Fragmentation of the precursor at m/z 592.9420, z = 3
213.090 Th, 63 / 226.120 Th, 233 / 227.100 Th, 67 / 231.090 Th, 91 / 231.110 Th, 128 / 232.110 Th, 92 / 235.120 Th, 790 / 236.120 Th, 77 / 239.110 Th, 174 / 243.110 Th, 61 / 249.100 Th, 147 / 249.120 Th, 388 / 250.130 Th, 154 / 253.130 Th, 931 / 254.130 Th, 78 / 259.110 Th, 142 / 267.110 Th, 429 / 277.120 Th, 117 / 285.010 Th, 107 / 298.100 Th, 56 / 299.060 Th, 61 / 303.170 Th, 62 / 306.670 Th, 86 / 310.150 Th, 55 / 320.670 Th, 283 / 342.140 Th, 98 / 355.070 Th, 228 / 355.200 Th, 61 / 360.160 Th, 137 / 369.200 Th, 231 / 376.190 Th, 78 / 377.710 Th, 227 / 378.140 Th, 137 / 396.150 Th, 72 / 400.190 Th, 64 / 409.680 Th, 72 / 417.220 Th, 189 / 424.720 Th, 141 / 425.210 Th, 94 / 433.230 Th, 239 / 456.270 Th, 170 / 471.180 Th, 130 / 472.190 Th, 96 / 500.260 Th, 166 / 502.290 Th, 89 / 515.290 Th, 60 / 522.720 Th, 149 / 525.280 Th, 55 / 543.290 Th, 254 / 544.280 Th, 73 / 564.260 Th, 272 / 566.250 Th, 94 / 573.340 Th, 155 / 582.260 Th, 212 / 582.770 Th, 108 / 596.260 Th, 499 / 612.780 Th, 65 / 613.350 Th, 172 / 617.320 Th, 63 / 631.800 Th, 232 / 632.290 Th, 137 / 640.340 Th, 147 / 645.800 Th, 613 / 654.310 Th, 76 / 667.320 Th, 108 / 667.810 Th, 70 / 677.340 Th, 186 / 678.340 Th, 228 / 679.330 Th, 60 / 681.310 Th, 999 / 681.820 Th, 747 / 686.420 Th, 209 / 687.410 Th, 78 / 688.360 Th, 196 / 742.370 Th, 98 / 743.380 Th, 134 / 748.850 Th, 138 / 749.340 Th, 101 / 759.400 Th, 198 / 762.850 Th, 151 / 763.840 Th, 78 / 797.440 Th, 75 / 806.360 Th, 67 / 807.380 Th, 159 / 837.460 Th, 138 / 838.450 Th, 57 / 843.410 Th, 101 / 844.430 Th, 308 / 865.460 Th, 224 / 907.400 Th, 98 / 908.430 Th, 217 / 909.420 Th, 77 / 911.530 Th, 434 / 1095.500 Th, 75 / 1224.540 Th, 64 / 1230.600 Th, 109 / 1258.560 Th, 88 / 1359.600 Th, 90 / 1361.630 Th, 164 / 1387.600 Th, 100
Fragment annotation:
y2 +PH: 253.130
b2 +HE: 267.110
b3 +E: 396.150
b6^2 +HER: 409.680
b8^2 +PE: 522.720
b9^2 +F: 596.260
b10^2 +V: 645.800
b11 +A: 1361.630
b11^2: 681.310
b12^2 +Y: 762.850
y2-18: 235.120
b2-18: 249.100
b3-18: 378.140
a2: 239.110
int EFV: 376.190
int PEFVA: 544.280
Ranked matches:
- HEEHERPEFVAYPH	very strong
Modified residues: none | Molecular formula: C80H109N23O24 | Calculated mass: 1775.8016 Da | Mass error: +1.5 ppm | Intensity explained: 31% | Bonds covered: 8 of 13 | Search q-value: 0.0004 | Protein: Cytochrome c oxidase subunit 6A1, mitochondrial (Cox6a1, P10818) | Observed mass: 1775.804 Da | Specificity: one end was not made by the enzyme

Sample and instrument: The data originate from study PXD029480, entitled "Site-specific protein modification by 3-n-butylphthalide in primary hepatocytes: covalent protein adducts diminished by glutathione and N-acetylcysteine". Organism: Rattus norvegicus. The proteins had been digested by trypsin. These spectra were measured on Q Exactive HF-X.